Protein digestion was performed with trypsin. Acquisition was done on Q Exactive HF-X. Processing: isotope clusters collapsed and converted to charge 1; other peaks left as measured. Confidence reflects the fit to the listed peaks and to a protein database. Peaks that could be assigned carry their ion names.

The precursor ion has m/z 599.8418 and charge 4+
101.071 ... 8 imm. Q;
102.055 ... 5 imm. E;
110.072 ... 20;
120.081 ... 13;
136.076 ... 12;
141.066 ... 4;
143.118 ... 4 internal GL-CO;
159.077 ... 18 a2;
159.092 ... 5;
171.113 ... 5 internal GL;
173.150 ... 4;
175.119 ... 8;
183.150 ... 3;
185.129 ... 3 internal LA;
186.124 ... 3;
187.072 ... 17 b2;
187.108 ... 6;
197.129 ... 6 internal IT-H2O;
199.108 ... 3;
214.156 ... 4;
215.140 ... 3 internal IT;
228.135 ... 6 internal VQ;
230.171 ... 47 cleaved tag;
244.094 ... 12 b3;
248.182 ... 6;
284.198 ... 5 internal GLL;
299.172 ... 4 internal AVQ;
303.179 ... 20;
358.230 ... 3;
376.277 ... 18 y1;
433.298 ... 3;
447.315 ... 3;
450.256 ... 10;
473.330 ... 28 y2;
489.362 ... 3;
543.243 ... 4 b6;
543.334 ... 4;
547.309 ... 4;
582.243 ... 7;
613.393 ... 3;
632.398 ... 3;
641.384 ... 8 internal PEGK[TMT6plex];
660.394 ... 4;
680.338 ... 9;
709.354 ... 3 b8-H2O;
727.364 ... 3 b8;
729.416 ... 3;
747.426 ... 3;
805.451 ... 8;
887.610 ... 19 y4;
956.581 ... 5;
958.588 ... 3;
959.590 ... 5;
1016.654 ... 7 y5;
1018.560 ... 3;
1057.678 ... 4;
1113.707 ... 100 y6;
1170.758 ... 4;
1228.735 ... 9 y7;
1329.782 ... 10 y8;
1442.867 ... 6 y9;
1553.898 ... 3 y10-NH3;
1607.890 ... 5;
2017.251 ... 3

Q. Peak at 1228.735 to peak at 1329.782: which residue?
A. Delta = 101.047; match: threonine (T) (residue mass 101.048).

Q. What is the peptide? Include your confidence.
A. DAGEGLLAVQITDPEGK[TMT6plex]PK[TMT6plex]
Confidence in the match: 99%
Alternatives: n/a

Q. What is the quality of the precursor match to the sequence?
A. By calculation the m/z is 599.8414, which means an error of +0.7 ppm.

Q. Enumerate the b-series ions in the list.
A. b2, b3, b6 and b8.